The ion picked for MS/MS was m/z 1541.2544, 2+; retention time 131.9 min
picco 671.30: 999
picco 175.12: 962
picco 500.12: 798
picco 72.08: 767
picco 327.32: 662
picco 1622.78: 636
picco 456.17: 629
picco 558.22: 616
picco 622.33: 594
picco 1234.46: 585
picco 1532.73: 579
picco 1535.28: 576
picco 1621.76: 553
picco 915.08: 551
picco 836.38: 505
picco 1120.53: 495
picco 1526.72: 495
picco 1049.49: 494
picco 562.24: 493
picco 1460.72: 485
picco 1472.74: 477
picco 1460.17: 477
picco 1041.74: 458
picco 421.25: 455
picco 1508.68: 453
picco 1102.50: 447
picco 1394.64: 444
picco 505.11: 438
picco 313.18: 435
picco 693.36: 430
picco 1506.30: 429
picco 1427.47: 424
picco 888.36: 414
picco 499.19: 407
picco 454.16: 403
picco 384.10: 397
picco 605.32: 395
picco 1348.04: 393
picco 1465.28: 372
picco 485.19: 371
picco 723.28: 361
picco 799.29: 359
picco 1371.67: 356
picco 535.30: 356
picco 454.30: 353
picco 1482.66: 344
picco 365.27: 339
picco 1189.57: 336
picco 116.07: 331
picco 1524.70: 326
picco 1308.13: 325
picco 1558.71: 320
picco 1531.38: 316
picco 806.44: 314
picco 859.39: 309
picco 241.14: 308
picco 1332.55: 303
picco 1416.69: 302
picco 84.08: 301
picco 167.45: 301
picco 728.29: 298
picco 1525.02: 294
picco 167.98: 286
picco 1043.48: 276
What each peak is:
* 72.08 = Imm-V
* 175.12 = y1
* 313.18 = int(AGAL)
* 421.25 = y3
* 535.30 = y4
* 558.22 = b7-H2O
* 622.33 = y5
* 671.30 = b8-H2O
* 693.36 = y6
* 806.44 = y7
* 836.38 = b9
* 1049.49 = b11
* 1102.50 = b12-H2O
* 1120.53 = b12
* 1394.64 = y13
* 1460.72 = b16
* 1508.68 = y14
* 1532.73 = parent-NH3^2
* 1621.76 = y15
* 1622.78 = y15 iso1
Sequence: TSGDAGSIFNVAGALVLNTADDADLASNFVR
ID confidence: highly likely
Runners-up: none found
Mods: none | Theoretical neutral mass: 3080.5051 Da | Matched intensity: 38% | Bonds covered: 12 of 30 | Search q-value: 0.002 | Source protein: ABC-type iron(III) transport system,substrate-binding protein (sfuA, I3R5I9) | Taxon: Haloferax mediterranei | Neutral mass: 3080.494 Da | Order not shown by the fragments: T1-F9, N10-V11, G13-V16, T19-D24, F29-V30

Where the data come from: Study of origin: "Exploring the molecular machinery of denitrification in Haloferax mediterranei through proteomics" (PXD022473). Organism(s): Haloferax mediterranei ATCC 33500. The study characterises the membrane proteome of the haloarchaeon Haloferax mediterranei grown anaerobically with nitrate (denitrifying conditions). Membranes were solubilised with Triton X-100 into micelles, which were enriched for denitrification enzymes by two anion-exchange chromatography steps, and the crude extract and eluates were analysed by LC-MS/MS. Sample details: strain: R-4 (ATCC 33500); material: membrane fraction (detergent micelles); genotype: wild type; treatment: anaerobic with 50 mM nitrate (denitrifying); time: 6 days anaerobic incubation; medium: 20% salt water with 0.5% yeast extract; extract: Triton X-100 solubilised membrane proteins; method: reversed-phase peptide LC, positive ESI QTOF, Auto MS/MS. The sample was digested using trypsin. Fragmentation | CID.